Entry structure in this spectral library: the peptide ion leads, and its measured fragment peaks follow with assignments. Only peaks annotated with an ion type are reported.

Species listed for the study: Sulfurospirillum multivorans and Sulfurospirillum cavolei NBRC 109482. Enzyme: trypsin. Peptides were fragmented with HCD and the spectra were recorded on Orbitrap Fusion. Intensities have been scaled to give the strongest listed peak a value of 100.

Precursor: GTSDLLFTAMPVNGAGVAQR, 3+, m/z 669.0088
1. 104.053/10 M immonium
2. 120.081/47 F immonium
3. 131.081/8 a2
4. 159.076/13 b2
5. 169.133/31 internal-PV-28
6. 173.092/12 internal-TA
7. 175.119/19 y1
8. 197.128/19 internal-PV
9. 201.123/13 internal-DL-28
10. 229.118/8 internal-DL
11. 231.113/7 internal-FT-18
12. 249.123/15 internal-FT
13. 302.150/17 internal-FTA-18
14. 303.177/8 y2
15. 311.171/17 internal-PVN
16. 316.150/10 internal-SDL
17. 320.160/12 internal-FTA
18. 343.125/7 b4-18
19. 361.135/11 b4
20. 374.215/25 y3
21. 456.209/14 b5-18
22. 473.283/8 y4
23. 474.219/11 b5
24. 476.253/12 y10-17(2+)
25. 484.767/45 y10(2+)
26. 530.305/60 y5
27. 550.287/12 y11(2+)
28. 569.293/11 b6-18
29. 587.304/9 b6
30. 601.342/19 y6
31. 658.364/50 y7
32. 755.379/9 y8-17
33. 772.407/100 y8
34. 871.476/16 y9
35. 888.446/16 b9-18
36. 906.458/11 b9
37. 951.502/19 y10-17
38. 968.528/100 y10
39. 1019.487/10 b10-18
Estimated confidence: 99%

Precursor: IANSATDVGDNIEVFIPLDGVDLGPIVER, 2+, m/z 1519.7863
1. 175.119/11 y1
2. 403.229/8 y3
3. 457.241/7 b5
4. 613.368/11 y5
5. 670.388/33 y6
6. 673.315/11 b7
7. 755.358/18 b8-17
8. 772.386/11 b8
9. 783.474/31 y7
10. 898.499/10 y8
11. 899.505/10 y8 M+1
12. 1054.593/28 y10
13. 1058.480/9 b11
14. 1171.558/14 b12
15. 1379.753/100 y13
16. 1492.842/10 y14
17. 1493.845/15 y14 M+1
18. 1639.904/9 y15
19. 1640.907/13 y15 M+1
Estimated confidence: 99%